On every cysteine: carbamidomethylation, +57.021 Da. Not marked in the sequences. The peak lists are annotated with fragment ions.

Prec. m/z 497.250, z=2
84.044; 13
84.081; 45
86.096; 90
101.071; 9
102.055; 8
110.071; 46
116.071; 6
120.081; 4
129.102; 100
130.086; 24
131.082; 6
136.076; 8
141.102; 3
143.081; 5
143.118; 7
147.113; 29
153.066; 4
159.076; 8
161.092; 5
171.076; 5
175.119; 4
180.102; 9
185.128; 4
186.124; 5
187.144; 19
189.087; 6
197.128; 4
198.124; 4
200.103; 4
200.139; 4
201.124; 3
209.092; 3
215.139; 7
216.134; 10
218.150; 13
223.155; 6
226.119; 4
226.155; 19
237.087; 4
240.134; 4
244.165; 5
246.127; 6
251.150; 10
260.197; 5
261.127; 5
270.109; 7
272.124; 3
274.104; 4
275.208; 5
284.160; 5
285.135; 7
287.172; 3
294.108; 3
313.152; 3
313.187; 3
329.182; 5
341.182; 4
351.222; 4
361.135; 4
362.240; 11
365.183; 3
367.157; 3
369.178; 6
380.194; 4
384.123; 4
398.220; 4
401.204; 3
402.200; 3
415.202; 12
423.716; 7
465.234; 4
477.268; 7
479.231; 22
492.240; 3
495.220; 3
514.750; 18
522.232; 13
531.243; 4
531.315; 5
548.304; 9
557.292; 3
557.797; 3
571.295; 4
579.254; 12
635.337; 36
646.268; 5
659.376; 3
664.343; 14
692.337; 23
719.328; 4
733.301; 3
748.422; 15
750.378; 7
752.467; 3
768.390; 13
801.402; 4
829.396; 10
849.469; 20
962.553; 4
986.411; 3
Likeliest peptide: unassigned
Neutral mass: 992.485 Da

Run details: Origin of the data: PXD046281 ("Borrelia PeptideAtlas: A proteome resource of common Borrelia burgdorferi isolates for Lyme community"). In terms of species, the sample is from Borreliella burgdorferi. Conditions of this sample: run type: fraction series; strain: B31-5A4; extract: total proteome, high pH reversed-phase fractionation; fraction: fraction 1.